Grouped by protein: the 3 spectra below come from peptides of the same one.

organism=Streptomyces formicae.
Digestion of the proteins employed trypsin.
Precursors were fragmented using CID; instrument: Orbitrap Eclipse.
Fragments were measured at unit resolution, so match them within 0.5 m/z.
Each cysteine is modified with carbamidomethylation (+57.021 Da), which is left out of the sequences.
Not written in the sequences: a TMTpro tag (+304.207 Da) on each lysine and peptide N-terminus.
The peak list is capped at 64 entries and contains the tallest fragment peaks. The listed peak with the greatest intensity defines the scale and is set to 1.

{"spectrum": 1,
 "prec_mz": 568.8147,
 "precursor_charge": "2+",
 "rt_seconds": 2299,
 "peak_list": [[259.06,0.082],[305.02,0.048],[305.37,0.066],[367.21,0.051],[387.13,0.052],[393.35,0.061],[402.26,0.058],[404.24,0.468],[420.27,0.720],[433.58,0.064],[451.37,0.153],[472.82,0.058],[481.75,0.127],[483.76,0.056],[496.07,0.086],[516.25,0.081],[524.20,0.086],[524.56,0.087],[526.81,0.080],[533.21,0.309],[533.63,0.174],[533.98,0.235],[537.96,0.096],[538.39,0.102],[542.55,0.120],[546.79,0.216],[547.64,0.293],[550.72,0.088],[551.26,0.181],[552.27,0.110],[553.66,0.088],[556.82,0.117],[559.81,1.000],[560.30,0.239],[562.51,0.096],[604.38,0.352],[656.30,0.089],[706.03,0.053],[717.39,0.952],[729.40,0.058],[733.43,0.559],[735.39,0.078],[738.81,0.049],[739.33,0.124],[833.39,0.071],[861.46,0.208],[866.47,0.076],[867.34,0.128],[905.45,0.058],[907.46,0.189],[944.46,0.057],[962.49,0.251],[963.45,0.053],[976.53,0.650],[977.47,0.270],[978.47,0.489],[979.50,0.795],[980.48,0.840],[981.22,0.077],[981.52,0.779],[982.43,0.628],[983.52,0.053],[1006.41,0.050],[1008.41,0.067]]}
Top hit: DLAEQTR
Estimated probability: 0.99
Also possible: none close
Peak identities: y3 +QTR (404.24), y4 +E (533.21), y6 +LA (717.39), b1 +D (420.27), b4 +LAE (733.43), b5 +Q (861.46), b6 +T (962.49), y3-NH3 (387.13), y4-NH3 (516.25), b6-H2O (944.46), a5 (833.39), b3 or y5 (604.38), precursor-H2O++ (559.81), b6 isotope (963.45)

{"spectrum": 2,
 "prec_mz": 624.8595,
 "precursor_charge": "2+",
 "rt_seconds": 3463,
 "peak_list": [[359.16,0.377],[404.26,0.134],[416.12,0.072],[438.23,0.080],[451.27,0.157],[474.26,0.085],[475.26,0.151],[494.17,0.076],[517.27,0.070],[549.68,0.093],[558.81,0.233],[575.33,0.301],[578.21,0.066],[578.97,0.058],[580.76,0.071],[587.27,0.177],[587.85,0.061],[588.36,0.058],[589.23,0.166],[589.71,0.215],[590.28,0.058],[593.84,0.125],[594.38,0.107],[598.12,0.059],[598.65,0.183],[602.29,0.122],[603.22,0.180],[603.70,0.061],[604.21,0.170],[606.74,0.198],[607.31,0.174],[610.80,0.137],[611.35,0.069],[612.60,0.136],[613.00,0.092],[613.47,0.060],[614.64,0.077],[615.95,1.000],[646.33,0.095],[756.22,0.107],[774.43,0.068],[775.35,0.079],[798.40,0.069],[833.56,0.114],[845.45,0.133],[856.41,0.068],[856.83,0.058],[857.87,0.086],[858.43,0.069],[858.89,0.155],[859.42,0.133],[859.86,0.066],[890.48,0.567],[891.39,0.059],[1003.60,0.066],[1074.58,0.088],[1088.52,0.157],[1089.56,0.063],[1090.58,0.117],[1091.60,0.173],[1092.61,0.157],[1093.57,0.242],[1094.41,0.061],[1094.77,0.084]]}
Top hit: VIEEDIAR
Estimated probability: 0.99
Also possible: none close
Peak identities: y3 +IAR (359.16), y4 +D (474.26), y5 +E (603.22), y7 +IE (845.45), b1 +V (404.26), b2 +I (517.27), b3 +E (646.33), b4 +E (775.35), b5 +D (890.48), b6 +I (1003.60), b7 +A (1074.58), precursor-H2O++ (615.95), b5 isotope (891.39)

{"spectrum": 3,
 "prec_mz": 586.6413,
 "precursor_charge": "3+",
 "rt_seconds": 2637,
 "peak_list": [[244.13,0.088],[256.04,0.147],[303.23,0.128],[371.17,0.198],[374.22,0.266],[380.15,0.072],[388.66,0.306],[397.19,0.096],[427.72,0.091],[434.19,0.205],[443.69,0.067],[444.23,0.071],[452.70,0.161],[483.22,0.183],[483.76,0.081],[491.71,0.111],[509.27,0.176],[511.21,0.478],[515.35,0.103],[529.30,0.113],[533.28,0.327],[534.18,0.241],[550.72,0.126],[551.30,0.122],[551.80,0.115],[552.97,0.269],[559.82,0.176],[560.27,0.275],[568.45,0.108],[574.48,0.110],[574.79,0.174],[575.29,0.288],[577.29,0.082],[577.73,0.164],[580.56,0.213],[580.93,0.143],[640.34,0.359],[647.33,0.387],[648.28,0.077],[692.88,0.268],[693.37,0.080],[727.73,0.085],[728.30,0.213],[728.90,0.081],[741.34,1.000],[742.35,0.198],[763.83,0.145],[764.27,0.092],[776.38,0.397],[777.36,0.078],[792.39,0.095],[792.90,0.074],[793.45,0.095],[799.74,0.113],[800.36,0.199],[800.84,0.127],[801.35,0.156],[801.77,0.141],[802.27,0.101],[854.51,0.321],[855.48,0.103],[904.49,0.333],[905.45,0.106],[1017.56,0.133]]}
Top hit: EVNEQLTEHAAGR
Estimated probability: 0.99
Also possible: none close
Peak identities: y3 +AGR (303.23), y4 +A (374.22), y5 +H (511.21), y6 +E (640.34), y7 +T (741.34), y8 +L (854.51), y8++ (427.72), y9++ +Q (491.71), b1 +E (434.19), b2 +V (533.28), b3 +N (647.33), b4 +E (776.38), b4++ (388.66), b5 +Q (904.49), b6 +L (1017.56), b6++ (509.27), b7++ +T (560.27), b9++ +EH (692.88), b10++ +A (728.30), b11++ +A (763.83), b12++ +G (792.39), y7++ or y10+++ (371.17), precursor-H2O+++ (580.93), b3 isotope (648.28), y7 isotope (742.35), b4 isotope (777.36), y8 isotope (855.48), b5 isotope (905.45)

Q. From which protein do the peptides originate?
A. Uncharacterized protein (KY5_7893, A0A291QMG5).

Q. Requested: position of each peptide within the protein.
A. VIEEDIAR (44-51), DLAEQTR (65-71), EVNEQLTEHAAGR (72-84).

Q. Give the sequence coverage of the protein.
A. Covered: 28 of 89 residues = 31%.